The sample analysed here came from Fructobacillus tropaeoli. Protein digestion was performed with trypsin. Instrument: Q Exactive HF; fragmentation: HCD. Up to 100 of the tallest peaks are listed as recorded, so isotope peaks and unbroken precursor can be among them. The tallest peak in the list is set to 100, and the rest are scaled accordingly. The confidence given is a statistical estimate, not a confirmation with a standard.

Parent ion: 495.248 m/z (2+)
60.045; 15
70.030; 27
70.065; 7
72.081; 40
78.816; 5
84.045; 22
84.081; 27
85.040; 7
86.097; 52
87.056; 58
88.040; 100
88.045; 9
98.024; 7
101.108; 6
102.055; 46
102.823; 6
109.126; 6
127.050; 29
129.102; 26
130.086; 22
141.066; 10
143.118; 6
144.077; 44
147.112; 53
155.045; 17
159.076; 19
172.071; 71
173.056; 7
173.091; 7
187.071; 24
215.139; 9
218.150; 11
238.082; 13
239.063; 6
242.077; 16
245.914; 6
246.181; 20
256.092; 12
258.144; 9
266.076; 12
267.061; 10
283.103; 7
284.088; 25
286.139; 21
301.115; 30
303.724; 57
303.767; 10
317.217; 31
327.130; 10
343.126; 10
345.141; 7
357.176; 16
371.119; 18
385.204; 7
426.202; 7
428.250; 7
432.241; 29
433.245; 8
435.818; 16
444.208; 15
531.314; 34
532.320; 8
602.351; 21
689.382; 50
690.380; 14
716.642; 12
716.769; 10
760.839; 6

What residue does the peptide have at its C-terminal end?
Lysine, K.

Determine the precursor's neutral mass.
With 1.00728 as the proton mass, (m/z − 1.00728) × 2 = 988.481 Da.

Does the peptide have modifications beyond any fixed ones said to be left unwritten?
No.

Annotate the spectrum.
m/z 60.045: immonium S
m/z 72.081: immonium V
m/z 84.045: immonium E-18
m/z 84.081: immonium K-17
m/z 87.056: a1
m/z 88.040: immonium D
m/z 101.108: immonium K
m/z 102.055: immonium E
m/z 129.102: y1-18
m/z 130.086: y1-17
m/z 141.066: internal-SA-18
m/z 144.077: a2
m/z 147.112: y1
m/z 155.045: b2-17
m/z 159.076: internal-SA
m/z 172.071: b2
m/z 187.071: internal-GE
m/z 246.181: y2
m/z 258.144: internal-SAV
m/z 283.103: b3-18
m/z 284.088: b3-17
m/z 286.139: internal-AVD
m/z 301.115: b3
m/z 317.217: y3
m/z 345.141: internal-GESA
m/z 357.176: internal-AVDA
m/z 371.119: b4-17
m/z 432.241: y4
m/z 433.245: y4 iso1
m/z 531.314: y5
m/z 532.320: y5 iso1
m/z 602.351: y6
m/z 689.382: y7
m/z 690.380: y7 iso1

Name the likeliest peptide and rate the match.
1) NGESAVDAVK: 99%

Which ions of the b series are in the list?
b2 and b3.

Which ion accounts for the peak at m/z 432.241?
Peak at m/z 432.241, assigned y4: the last 4 residues (DAVK), charge 1+.